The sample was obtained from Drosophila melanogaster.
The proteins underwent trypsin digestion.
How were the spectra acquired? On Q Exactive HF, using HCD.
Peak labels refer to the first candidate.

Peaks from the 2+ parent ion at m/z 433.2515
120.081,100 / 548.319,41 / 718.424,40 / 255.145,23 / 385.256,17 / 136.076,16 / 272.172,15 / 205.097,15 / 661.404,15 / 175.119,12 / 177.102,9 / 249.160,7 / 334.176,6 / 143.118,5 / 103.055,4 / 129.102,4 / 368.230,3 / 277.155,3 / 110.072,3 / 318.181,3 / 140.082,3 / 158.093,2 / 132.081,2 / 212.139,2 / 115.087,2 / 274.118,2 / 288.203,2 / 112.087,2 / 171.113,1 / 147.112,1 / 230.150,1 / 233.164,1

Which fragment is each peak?
ion	m/z
y1	175.119
y2	272.172
y3	385.256
y4	548.319
y5	661.404
y6	718.424
b2	205.097
b3	318.181
y1-NH3	158.093
y2-NH3	255.145
y3-NH3	368.230
a2	177.102
int GL-CO	143.118
int GL	171.113
int LY-CO	249.160
int LY	277.155
int GLY	334.176
immonium R-NH3	112.087
immonium F	120.081
immonium Y	136.076

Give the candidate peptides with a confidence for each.
FGLYLPR, 99%

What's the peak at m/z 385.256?
It is y3 at m/z 385.256: the last 3 residues (LPR), charge 1+.

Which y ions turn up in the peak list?
y1, y2, y3, y4, y5 and y6.